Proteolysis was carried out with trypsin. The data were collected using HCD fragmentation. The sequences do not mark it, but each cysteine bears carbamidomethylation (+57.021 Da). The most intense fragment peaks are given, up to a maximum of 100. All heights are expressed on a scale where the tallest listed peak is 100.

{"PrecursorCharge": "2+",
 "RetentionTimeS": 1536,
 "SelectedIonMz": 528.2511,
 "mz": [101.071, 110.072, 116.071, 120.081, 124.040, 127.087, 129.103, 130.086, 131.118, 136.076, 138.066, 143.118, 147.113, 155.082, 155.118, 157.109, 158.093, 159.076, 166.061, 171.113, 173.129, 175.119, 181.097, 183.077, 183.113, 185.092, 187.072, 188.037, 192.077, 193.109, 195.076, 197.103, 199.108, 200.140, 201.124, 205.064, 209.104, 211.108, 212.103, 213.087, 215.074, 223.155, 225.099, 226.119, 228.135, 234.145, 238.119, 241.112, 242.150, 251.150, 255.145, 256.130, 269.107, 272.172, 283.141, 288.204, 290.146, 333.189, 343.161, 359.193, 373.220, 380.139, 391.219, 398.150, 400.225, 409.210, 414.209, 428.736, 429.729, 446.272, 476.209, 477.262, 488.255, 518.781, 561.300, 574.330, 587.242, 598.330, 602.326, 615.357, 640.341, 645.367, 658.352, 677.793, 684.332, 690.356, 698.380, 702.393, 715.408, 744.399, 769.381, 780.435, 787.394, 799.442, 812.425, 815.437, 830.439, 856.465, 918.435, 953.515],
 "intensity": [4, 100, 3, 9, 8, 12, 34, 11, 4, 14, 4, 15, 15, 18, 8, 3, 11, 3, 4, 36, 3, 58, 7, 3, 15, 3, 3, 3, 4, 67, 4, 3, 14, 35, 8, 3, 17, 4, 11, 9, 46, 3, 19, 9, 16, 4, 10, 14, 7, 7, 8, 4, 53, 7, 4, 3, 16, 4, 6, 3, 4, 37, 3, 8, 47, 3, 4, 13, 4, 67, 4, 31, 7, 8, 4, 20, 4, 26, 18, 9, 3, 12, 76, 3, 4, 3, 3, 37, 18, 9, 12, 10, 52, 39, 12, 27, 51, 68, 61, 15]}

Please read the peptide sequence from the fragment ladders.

With m/z 528.2511 and charge 2+, the precursor has a neutral mass of 1054.488 Da.

y series, C-terminal end first, starting from the mass of water plus a proton (19.018):
y1 175.119: +156.101 = R
y3 333.189: +158.070 = possibly A + S, or G + T (order not shown)
y4 446.272: +113.083 = L/I
y5 561.300: +115.028 = D
y6 658.352: +97.052 = P
y7 787.394: +129.042 = E
y8 918.435: +131.041 = M
Last y -> MH+ (whole peptide): 137.06 = H

b ions: N-terminus first, starting mass one proton (1.007):
b2 269.107: +268.100 = possibly H + M (order not shown)
b3 398.150: +129.043 = E

From these steps alone: HMEPDL<158.070>R. L is written for L/I.

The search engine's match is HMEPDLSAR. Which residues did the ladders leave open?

The gap of 158.070 is SA, calculated 158.069.
Its calculated mass is 1054.487 Da, and the precursor gives 1054.488.

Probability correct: 99%
What each peak is:
  175.12 y1
  333.19 y3
  446.27 y4
  561.30 y5
  658.35 y6
  787.39 y7
  918.44 y8
  269.11 b2
  398.15 b3
  157.11 y1-H2O
  158.09 y1-NH3
  640.34 y6-H2O
  769.38 y7-H2O
  380.14 b3-H2O
  241.11 a2
  110.07 immonium H
Probable co-eluting peptide: TPGPGAQSALR/2 at m/z 527.79, with b2 199.11, b3 256.13, y2 288.20, y5 574.33, y6 645.37, y7 702.39, y8 799.44, y9 856.47, y10 953.52